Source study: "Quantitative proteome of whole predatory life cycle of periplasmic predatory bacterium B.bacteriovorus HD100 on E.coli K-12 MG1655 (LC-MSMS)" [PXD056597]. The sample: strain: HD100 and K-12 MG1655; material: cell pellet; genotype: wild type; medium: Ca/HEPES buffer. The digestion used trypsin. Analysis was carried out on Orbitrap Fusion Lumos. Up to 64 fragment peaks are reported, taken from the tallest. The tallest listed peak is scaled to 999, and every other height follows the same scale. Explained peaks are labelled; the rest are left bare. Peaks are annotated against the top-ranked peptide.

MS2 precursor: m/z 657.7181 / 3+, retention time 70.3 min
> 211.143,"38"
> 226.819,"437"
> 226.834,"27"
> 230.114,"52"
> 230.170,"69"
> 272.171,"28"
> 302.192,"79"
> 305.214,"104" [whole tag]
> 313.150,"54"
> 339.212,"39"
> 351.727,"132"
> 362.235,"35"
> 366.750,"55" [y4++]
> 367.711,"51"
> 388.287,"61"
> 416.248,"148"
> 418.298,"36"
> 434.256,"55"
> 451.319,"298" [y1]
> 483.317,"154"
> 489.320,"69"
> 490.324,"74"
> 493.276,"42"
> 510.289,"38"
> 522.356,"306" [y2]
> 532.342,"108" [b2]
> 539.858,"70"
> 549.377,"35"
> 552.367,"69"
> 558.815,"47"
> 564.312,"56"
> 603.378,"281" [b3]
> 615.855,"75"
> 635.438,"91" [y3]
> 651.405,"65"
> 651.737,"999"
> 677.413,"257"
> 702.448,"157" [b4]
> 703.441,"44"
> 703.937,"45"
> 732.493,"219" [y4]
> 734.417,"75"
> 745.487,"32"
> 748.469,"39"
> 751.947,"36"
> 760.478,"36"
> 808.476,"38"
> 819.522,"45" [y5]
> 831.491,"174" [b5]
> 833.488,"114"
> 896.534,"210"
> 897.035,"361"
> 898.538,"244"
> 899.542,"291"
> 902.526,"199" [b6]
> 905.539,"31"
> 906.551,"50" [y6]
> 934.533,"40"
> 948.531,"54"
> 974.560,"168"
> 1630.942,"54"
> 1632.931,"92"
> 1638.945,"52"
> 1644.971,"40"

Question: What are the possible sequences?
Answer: [+304.2071]-NIAVEAYSSPLAK[+304.2071] (confidence 0.98)